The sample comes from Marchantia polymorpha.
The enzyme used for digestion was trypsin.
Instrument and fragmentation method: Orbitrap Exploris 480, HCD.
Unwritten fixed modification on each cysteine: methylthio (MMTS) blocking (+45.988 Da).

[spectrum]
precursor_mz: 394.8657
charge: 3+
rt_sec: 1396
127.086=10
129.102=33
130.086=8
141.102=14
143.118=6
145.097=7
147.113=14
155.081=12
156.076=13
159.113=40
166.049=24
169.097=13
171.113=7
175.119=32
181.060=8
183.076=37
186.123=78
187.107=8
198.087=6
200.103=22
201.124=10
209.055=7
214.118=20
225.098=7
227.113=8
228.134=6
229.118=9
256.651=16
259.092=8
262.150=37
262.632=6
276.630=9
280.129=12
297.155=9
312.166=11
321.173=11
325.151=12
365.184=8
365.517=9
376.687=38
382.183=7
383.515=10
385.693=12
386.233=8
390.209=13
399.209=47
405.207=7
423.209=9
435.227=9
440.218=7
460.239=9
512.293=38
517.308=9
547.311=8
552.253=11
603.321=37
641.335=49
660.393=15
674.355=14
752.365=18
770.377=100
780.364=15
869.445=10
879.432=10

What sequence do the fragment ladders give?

Converting the precursor at m/z 394.8657 (3+) to neutral mass gives 1181.575 Da.

y ladder, read from the C-terminal end, beginning with water plus a proton (19.018):
y1 175.119: +156.101 = R
y2 262.150: +87.031 = S
y3 399.209: +137.059 = H
y4 512.293: +113.084 = L/I
y5 641.335: +129.042 = E
y6 770.377: +129.042 = E
y7 869.445: +99.068 = V
From: last y ion; to: whole peptide (MH+); difference: 313.14 = a gap of unknown composition

Reading, N- to C-terminus: {313.14}VEELHSR (unresolved stretches are given as masses). L is written for L/I.

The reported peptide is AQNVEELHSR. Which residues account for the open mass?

313.14 = AQN (calculated 313.139)
Peptide mass: 1181.579 Da (calculated).

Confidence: 0.99
Fragment annotation:
175.119 y1
183.076 b2-NH3
186.123 NV-CO internal
200.103 b2
201.124 VE-CO internal
214.118 NV internal
225.098 HS internal
229.118 VE internal
256.651 y4^2
259.092 EE internal
262.150 y2
312.166 y5-H2O^2
321.173 y5^2
376.687 y6-H2O^2
382.183 y3-NH3
385.693 y6^2
399.209 y3
435.227 y7^2
512.293 y4
641.335 y5
752.365 y6-H2O
770.377 y6
869.445 y7